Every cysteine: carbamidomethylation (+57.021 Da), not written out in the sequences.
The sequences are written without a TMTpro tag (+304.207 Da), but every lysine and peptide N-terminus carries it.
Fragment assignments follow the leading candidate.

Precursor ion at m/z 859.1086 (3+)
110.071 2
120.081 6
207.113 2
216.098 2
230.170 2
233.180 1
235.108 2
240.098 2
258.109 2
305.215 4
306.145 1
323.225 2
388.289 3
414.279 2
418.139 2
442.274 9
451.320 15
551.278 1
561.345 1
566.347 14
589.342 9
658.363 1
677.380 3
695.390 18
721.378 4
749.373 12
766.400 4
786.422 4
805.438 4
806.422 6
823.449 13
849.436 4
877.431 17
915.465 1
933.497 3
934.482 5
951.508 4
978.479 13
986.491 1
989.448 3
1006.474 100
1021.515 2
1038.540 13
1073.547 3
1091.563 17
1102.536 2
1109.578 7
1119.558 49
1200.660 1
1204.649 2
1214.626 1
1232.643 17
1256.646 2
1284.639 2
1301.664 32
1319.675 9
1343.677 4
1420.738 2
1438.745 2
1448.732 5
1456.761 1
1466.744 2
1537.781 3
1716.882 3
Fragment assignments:
* 451.32 = y1
* 566.35 = y2
* 695.39 = y3
* 823.45 = y4
* 951.51 = y5
* 1038.54 = y6
* 1109.58 = y7
* 1256.65 = y8
* 1343.68 = y9
* 1456.76 = y10
* 442.27 = b1
* 589.34 = b2
* 749.37 = b3
* 877.43 = b4
* 1006.47 = b5
* 1119.56 = b6
* 1232.64 = b7
* 1319.68 = b8
* 1466.74 = b9
* 1537.78 = b10
* 677.38 = y3-18
* 805.44 = y4-18
* 806.42 = y4-17
* 933.50 = y5-18
* 934.48 = y5-17
* 1021.52 = y6-17
* 1091.56 = y7-18
* 1438.75 = y10-18
* 989.45 = b5-17
* 1102.54 = b6-17
* 551.28 = b6-18(2+)
* 1214.63 = b7-18
* 1301.66 = b8-18
* 1448.73 = b9-18
* 414.28 = a1
* 561.35 = a2
* 721.38 = a3
* 849.44 = a4
* 978.48 = a5
* 1204.65 = a7
* 207.11 = SF-28 internal
* 216.10 = SQ internal
* 235.11 = SF internal
* 240.10 = QE-18 internal
* 258.11 = QE internal
* 306.15 = SFA internal
* 418.14 = CQE internal
* 110.07 = imm(H)
* 120.08 = imm(F)
* 305.22 = intact tag
Best hit: HFCQEILSFASQQEDK
Posterior probability: 0.99
Next best: nothing close
Modifications: only the fixed ones; Theoretical neutral mass: 2574.3034 Da; Bond coverage: 15 of 15; Organism: Rattus norvegicus; Observed mass: 2574.304 Da

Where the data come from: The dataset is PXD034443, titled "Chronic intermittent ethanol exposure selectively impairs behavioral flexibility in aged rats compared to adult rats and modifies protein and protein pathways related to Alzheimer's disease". The sample comes from Rattus norvegicus. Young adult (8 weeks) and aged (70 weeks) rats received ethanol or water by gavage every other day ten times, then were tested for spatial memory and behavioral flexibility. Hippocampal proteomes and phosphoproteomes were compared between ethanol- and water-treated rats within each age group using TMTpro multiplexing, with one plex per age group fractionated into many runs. Recorded for this sample: material: hippocampus; time: young adult (8 weeks old at start); tmt mix: ethanol gavage and water gavage rats; fraction: 3. Proteins were digested with trypsin. Mass spectrometer used: Q Exactive HF.